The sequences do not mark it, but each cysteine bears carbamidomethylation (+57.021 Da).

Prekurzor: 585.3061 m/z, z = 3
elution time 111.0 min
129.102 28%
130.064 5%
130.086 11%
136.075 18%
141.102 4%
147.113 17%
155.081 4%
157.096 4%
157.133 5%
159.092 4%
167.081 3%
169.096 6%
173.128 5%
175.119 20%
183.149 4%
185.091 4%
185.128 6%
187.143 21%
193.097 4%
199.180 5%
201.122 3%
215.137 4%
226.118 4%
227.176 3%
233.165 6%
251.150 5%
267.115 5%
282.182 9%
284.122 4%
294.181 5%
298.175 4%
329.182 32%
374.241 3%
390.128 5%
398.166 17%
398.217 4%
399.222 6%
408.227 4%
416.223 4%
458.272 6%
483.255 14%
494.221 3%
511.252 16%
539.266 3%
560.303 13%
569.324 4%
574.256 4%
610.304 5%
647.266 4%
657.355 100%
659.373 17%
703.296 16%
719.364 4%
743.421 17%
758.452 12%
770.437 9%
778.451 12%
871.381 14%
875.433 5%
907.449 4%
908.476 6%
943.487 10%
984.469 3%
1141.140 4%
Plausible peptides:
- LAEMEEPALLPGENIK (confident)
Chemical formula: C77H128N18O26S | Mass error: -0.2 ppm | Explained intensity: 51% | Bond coverage: 9 of 15 | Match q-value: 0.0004 | Measured neutral mass: 1752.896 Da
Peak labels:
129.102 28% <y1-H2O>
130.064 5% <unassigned>
130.086 11% <y1-NH3>
136.075 18% <unassigned>
141.102 4% <unassigned>
147.113 17% <y1>
155.081 4% <unassigned>
157.096 4% <unassigned>
157.133 5% <a2>
159.092 4% <unassigned>
167.081 3% <unassigned>
169.096 6% <unassigned>
173.128 5% <unassigned>
175.119 20% <unassigned>
183.149 4% <unassigned>
185.091 4% <unassigned>
185.128 6% <b2>
187.143 21% <unassigned>
193.097 4% <unassigned>
199.180 5% <unassigned>
201.122 3% <unassigned>
215.137 4% <unassigned>
226.118 4% <unassigned>
227.176 3% <unassigned>
233.165 6% <unassigned>
251.150 5% <unassigned>
267.115 5% <unassigned>
282.182 9% <int. PAL>
284.122 4% <int. PGE>
294.181 5% <unassigned>
298.175 4% <unassigned>
329.182 32% <y6++>
374.241 3% <y3>
390.128 5% <unassigned>
398.166 17% <int. PGEN>
398.217 4% <unassigned>
399.222 6% <unassigned>
408.227 4% <unassigned>
416.223 4% <unassigned>
458.272 6% <unassigned>
483.255 14% <unassigned>
494.221 3% <unassigned>
511.252 16% <int. PGENI>
539.266 3% <unassigned>
560.303 13% <y5>
569.324 4% <unassigned>
574.256 4% <b5>
610.304 5% <unassigned>
647.266 4% <unassigned>
657.355 100% <y6>
659.373 17% <unassigned>
703.296 16% <b6>
719.364 4% <unassigned>
743.421 17% <unassigned>
758.452 12% <unassigned>
770.437 9% <y7>
778.451 12% <unassigned>
871.381 14% <b8>
875.433 5% <unassigned>
907.449 4% <unassigned>
908.476 6% <unassigned>
943.487 10% <unassigned>
984.469 3% <b9>
1141.140 4% <unassigned>

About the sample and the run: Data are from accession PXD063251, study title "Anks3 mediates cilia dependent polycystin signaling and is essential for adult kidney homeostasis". The sample was prepared from Mus musculus. Anti-Anks3 immunoprecipitation with Protein G magnetic beads; SDS-PAGE, 75 kDa band excised, in-gel reduction, alkylation and trypsin digestion; nanoACQUITY C18 nanoLC, Orbitrap HCD MS/MS, label-free quantitation, triplicate injections. The sample: strain: Pkd1 flox/flox; Pax8rtTA; TetOCre; material: primary kidney cell culture; extract: anti-Anks3 immunoprecipitate, 75 kDa gel band. The protease used was trypsin. MS/MS acquired on Q Exactive Plus.